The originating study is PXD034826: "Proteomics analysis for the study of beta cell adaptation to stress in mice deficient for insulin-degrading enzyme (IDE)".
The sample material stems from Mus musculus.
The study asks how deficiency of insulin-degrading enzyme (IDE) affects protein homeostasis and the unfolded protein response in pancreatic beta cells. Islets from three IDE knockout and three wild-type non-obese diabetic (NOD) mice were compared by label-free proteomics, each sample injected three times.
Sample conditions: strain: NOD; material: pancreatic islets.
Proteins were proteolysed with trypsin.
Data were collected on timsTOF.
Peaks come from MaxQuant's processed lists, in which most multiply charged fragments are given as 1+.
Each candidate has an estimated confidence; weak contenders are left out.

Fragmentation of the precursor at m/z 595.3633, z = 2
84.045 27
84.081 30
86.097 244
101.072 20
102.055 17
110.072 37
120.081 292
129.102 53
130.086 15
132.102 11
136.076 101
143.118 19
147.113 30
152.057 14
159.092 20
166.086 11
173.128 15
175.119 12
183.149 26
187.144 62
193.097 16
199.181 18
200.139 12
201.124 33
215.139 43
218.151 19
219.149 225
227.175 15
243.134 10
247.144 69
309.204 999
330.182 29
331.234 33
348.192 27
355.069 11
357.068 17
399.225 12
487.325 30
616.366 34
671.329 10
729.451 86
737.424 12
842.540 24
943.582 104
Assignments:
147.113 → y1 +K
218.151 → y2 +A
331.234 → y3 +L
487.325 → y5 +GV
616.366 → y6 +E
729.451 → y7 +L
842.540 → y8 +I
943.582 → y9 +T
247.144 → b2 +FV
348.192 → b3 +T
129.102 → y1-H2O
130.086 → y1-NH3
200.139 → y2-H2O
201.124 → y2-NH3
330.182 → b3-H2O
219.149 → a2
187.144 → TI-CO internal
199.181 → IL-CO internal
215.139 → TI internal
227.175 → IL internal
243.134 → LE internal
399.225 → LEGV internal
84.045 → Imm-E-H2O
84.081 → Imm-K-NH3
86.097 → Imm-L/I
102.055 → Imm-E
120.081 → Imm-F
Peptide call: FVTILEGVLAK [99%]
Elemental formula: C57H96N12O15 | Intensity explained: 54% | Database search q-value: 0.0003 | Protein: Calcium-dependent secretion activator 1 (Cadps, Q80TJ1) | Protein positions: 1187-1197 | Species: Mus musculus | Observed mass: 1188.712 Da | Stretches of unproven order: F1-V2, G7-V8